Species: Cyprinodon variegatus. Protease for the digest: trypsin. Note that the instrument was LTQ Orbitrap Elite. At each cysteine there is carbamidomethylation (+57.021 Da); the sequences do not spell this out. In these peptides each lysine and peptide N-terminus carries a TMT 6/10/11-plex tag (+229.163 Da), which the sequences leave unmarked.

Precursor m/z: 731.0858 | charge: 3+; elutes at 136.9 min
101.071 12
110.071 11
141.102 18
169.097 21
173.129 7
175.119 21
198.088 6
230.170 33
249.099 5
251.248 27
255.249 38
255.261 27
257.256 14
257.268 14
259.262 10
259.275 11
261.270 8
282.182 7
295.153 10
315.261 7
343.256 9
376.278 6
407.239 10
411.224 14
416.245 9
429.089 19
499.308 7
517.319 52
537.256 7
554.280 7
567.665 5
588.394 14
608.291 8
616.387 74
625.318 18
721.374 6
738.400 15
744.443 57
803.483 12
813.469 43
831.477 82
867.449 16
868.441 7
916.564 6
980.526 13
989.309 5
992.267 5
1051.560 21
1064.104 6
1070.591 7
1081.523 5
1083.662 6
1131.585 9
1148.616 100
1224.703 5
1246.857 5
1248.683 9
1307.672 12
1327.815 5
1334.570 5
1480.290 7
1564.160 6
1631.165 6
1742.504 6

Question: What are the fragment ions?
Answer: 101.071 (immonium Q); 110.071 (immonium H); 141.102 (int PA-28); 169.097 (int PA); 175.119 (y1); 230.170 (tag ion); 282.182 (int PAL); 295.153 (y2-17); 315.261 (a1); 343.256 (b1); 411.224 (int PALE); 499.308 (b3-18); 517.319 (b3); 537.256 (y4-17); 554.280 (y4); 588.394 (a4); 608.291 (y5-17); 616.387 (b4); 625.318 (y5); 721.374 (y6-17); 738.400 (y6); 744.443 (b5); 803.483 (a6); 813.469 (b6-18); 831.477 (b6); 867.449 (y7); 980.526 (y8); 1051.560 (y9); 1131.585 (y10-17); 1148.616 (y10)

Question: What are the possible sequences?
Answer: ISSVQSIVPALEIANQHR [firm]

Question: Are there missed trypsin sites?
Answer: Missed cleavages: none.

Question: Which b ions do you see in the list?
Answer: b1, b3, b4, b5 and b6.

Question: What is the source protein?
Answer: 60 kDa heat shock protein, mitochondrial (A0A3Q2DP15), residues 251 to 268.

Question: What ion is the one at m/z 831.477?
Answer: Peak m/z 831.477 -> b6: the first 6 residues (ISSVQS), charge 1+.